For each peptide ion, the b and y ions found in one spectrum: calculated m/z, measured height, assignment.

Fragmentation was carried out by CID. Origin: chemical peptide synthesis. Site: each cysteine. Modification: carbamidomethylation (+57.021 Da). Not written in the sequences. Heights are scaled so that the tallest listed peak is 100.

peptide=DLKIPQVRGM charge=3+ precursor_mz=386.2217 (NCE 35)
464.773[100] "y8^2"; 462.249[23] "y4"; 348.208[12] "b6^2"
229.118[12] "b2"; 344.184[11] "y6^2"; 363.181[6] "y3"
470.297[6] "b4"; 400.726[3] "y7^2"; 687.361[2] "y6"
590.308[2] "y5"; 475.793[2] "b8^2"; 695.409[2] "b6"
521.315[2] "y9^2"; 357.213[1] "b3"; 231.628[1] "y4^2"
567.350[1] "b5"; 284.179[1] "b5^2"; 504.303[1] "b9^2"
397.742[1] "b7^2"; 207.080[1] "y2"; 800.445[1] "y7"
150.058[1] "y1"; 295.658[1] "y5^2"; 179.110[1] "b3^2"
182.094[1] "y3^2"

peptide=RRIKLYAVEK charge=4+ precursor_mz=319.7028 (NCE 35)
451.290[100] "b7^2"; 500.824[73] "b8^2"; 375.224[68] "y3"
277.517[67] "b6^3"; 277.698[67] "b4^2"; 446.261[43] "y4"
415.772[41] "b6^2"; 334.219[34] "b8^3"; 334.240[34] "b5^2"
301.196[31] "b7^3"; 276.155[29] "y2"; 147.113[26] "y1"
377.233[20] "b9^3"; 188.116[12] "y3^2"; 223.634[7] "y4^2"
305.166[6] "y5^2"; 361.708[4] "y6^2"; 426.294[4] "b3"
609.324[3] "y5"; 157.108[3] "b2^2"; 565.346[2] "b9^2"
554.389[1] "b4"; 313.210[1] "b2"; 482.297[1] "y8^2"
185.468[1] "b4^3"; 138.581[1] "y2^2"; 722.408[1] "y6"
667.473[1] "b5"; 963.587[1] "y8"; 901.573[1] "b7"

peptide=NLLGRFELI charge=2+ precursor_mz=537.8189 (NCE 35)
847.504[100] "y7"; 472.272[84] "b8^2"; 734.420[81] "y6"
830.452[39] "b7"; 341.218[38] "b3"; 943.536[33] "b8"
228.134[33] "b2"; 245.186[16] "y2"; 424.255[15] "y7^2"
415.730[10] "b7^2"; 701.409[8] "b6"; 521.297[7] "y4"
480.797[7] "y8^2"; 554.341[7] "b5"; 374.229[4] "y3"
677.398[3] "y5"; 398.240[2] "b4"; 351.208[1] "b6^2"
339.203[1] "y5^2"

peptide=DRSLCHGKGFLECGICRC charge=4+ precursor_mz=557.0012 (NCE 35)
495.180[100] "y3"; 665.286[66] "y5"; 809.367[64] "b14^2"
700.841[42] "b12^2"; 413.685[30] "b7^2"; 780.856[22] "b13^2"
608.264[21] "y4"; 636.270[20] "y10^2"; 636.319[20] "b11^2"
825.316[19] "y6"; 534.225[11] "y8^2"; 632.282[10] "b5"
826.362[10] "b7"; 728.828[9] "y12^2"; 506.243[7] "b9^2"
477.683[6] "y7^2"; 477.732[6] "b8^2"; 769.341[6] "b6"
472.251[5] "b4"; 865.909[5] "b15^2"; 703.990[5] "y17^3"
424.549[4] "b11^3"; 651.957[4] "y16^3"; 797.358[3] "y13^2"
585.251[2] "y14^3"; 954.359[2] "y7"; 954.457[2] "b8"
318.824[1] "b8^3"; 386.854[1] "b10^3"; 337.831[1] "b9^3"
316.645[1] "b5^2"; 236.629[1] "b4^2"; 877.373[1] "y14^2"
179.048[1] "y1"; 1011.479[1] "b9"; 977.431[1] "y16^2"
1067.443[1] "y8"; 1158.547[1] "b10"; 1271.533[1] "y10"
1271.631[1] "b11"; 1055.482[1] "y17^2"; 1214.511[1] "y9"
1400.674[1] "b12"; 1593.708[1] "y13"

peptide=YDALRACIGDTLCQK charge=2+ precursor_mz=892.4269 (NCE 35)
753.382[100] "y13^2"; 1135.520[52] "b10"; 649.334[40] "y5"
1349.652[18] "b12"; 821.382[15] "y7"; 963.472[15] "b8"
435.202[10] "y3"; 1094.497[10] "y9"; 819.374[10] "b14^2"
850.388[9] "b7"; 619.320[9] "b5"; 1509.682[9] "b13"
1434.719[7] "y12"; 1637.741[7] "b14"; 690.357[6] "b6"
717.863[6] "y12^2"; 1165.534[6] "y10"; 764.361[6] "y6"
1236.568[6] "b11"; 755.345[5] "b13^2"; 661.321[5] "y11^2"
810.895[5] "y14^2"; 1020.493[5] "b9"; 934.466[5] "y8"
1321.635[5] "y11"; 548.286[4] "y4"; 350.135[3] "b3"
583.271[2] "y10^2"; 275.171[2] "y2"; 675.330[2] "b12^2"
411.195[1] "y7^2"; 279.098[1] "b2"; 568.264[1] "b10^2"
1620.783[1] "y14"; 482.239[1] "b8^2"; 463.219[1] "b4"

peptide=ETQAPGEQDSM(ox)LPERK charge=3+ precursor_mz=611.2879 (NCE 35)
701.835[100] "y12^2"; 737.354[14] "y13^2"; 801.383[5] "y14^2"
653.309[2] "y11^2"; 560.277[1] "y9^2"; 430.193[1] "b4"
584.267[1] "b6"; 395.218[1] "y6^2"; 496.247[1] "y8^2"
624.798[1] "y10^2"; 231.098[1] "b2"; 359.156[1] "b3"
438.734[1] "y7^2"; 527.246[1] "b5"; 876.461[1] "y7"
265.158[1] "y4^2"; 303.214[1] "y2"; 956.396[1] "b9"
432.257[1] "y3"; 851.907[1] "y15^2"; 642.393[1] "y5"
843.375[1] "b15^2"; 991.488[1] "y8"; 841.369[1] "b8"
1119.546[1] "y9"

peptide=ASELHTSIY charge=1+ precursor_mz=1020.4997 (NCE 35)
839.426[100] "b8"; 639.310[31] "b6"; 726.342[24] "b7"
538.262[21] "b5"; 620.304[15] "y5"; 733.388[8] "y6"
862.430[3] "y7"; 401.203[1] "b4"; 483.245[1] "y4"
949.463[1] "y8"; 288.119[1] "b3"

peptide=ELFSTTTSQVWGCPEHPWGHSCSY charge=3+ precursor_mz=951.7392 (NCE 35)
1138.468[100] "y19^2"; 880.341[100] "y14^2"; 787.301[91] "y13^2"
1232.508[91] "y21^2"; 678.775[34] "y11^2"; 679.330[32] "b6"
758.790[27] "y12^2"; 993.904[24] "y16^2"; 930.915[10] "b16^2"
1094.536[8] "b10"; 710.256[6] "y6"; 1280.616[6] "b11"
1497.668[5] "b13"; 565.727[4] "y9^2"; 1130.447[4] "y9"
867.409[4] "b8"; 995.468[4] "b9"; 1337.637[3] "b12"
390.202[3] "b3"; 1169.521[3] "b20^2"; 1356.543[3] "y11"
516.176[3] "y4"; 653.235[2] "y5"; 780.377[2] "b7"
896.336[2] "y7"; 477.234[2] "b4"; 578.282[2] "b5"
1573.595[2] "y13"; 1293.052[2] "b22^2"; 1072.481[2] "b18^2"
979.441[1] "b17^2"; 1213.037[1] "b21^2"; 429.144[1] "y3"
497.198[1] "y8^2"; 1759.674[1] "y14"; 1259.490[1] "y10"
1516.573[1] "y12"; 630.249[1] "y10^2"; 1362.584[1] "y23^2"
1100.991[1] "b19^2"; 1723.763[1] "b15"; 327.121[1] "y5^2"
269.113[1] "y2"; 1858.742[1] "y15"

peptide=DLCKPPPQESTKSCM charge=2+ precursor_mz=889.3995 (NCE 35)
1261.555[100] "y11"; 831.886[23] "y14^2"; 814.874[22] "b14^2"
1164.502[15] "y10"; 389.149[14] "b3"; 775.344[12] "y13^2"
1067.450[7] "y9"; 614.297[6] "b5"; 695.329[5] "y12^2"
1065.503[5] "b9"; 713.296[5] "y6"; 1381.678[5] "b12"
631.281[5] "y11^2"; 734.859[4] "b13^2"; 1253.583[3] "b11"
1389.650[3] "y12"; 842.338[2] "y7"; 525.216[2] "y4"
936.461[2] "b8"; 626.264[2] "y5"; 1152.535[2] "b10"
517.244[1] "b4"; 711.349[1] "b6"; 582.755[1] "y10^2"
397.121[1] "y3"; 691.343[1] "b12^2"; 310.089[1] "y2"
1468.710[1] "b13"; 970.397[1] "y8"; 627.295[1] "b11^2"
808.402[1] "b7"; 534.228[1] "y9^2"; 1549.681[1] "y13"
485.702[1] "y8^2"; 533.255[1] "b9^2"; 404.705[1] "b7^2"
1628.741[1] "b14"

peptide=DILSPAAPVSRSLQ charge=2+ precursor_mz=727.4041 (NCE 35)
1025.574[100] "y10"; 786.447[97] "y7"; 513.291[55] "y10^2"
668.361[54] "b7"; 429.234[31] "b4"; 429.246[31] "y8^2"
556.807[28] "y11^2"; 1307.732[27] "b13"; 654.370[27] "b13^2"
1112.606[25] "y11"; 613.349[24] "y12^2"; 857.484[19] "y8"
342.202[14] "b3"; 590.326[13] "y5"; 597.324[12] "b6"
229.118[8] "b2"; 864.483[7] "b9"; 928.521[5] "y9"
503.294[5] "y4"; 1194.648[4] "b12"; 1107.616[3] "b11"
393.727[2] "y7^2"; 951.515[2] "b10"; 689.394[2] "y6"
260.160[2] "y2"; 526.287[1] "b5"; 1225.690[1] "y12"
765.414[1] "b8"; 347.193[1] "y3"

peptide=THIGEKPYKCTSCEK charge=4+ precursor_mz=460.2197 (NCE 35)
586.757[100] "y9^2"; 392.652[76] "y6^2"; 391.507[57] "y9^3"
239.114[51] "b2"; 538.231[41] "y8^2"; 538.262[41] "b5"
496.227[35] "y12^3"; 579.608[22] "y14^3"; 352.194[21] "b9^3"
352.198[21] "b3"; 523.218[19] "y4"; 527.788[19] "b9^2"
624.266[14] "y5"; 743.837[13] "y12^2"; 564.589[12] "b14^3"
666.357[11] "b6"; 434.206[11] "y10^3"; 436.186[10] "y3"
784.296[7] "y6"; 439.220[7] "b11^3"; 333.682[6] "b6^2"
409.219[6] "b4"; 521.575[4] "b13^3"; 650.805[3] "y10^2"
147.113[2] "y1"; 382.208[2] "b7^2"; 468.231[2] "b12^3"
205.113[2] "b4^2"; 309.496[2] "b8^3"; 658.327[2] "b11^2"
912.391[1] "y7"; 262.113[1] "y4^2"; 715.326[1] "y11^2"
276.155[1] "y2"; 463.740[1] "b8^2"; 312.637[1] "y5^2"
926.473[1] "b8"; 477.220[1] "y11^3"; 781.858[1] "b13^2"
701.843[1] "b12^2"; 269.635[1] "b5^2"; 800.379[1] "y13^2"
218.597[1] "y3^2"; 359.156[1] "y8^3"; 763.410[1] "b7"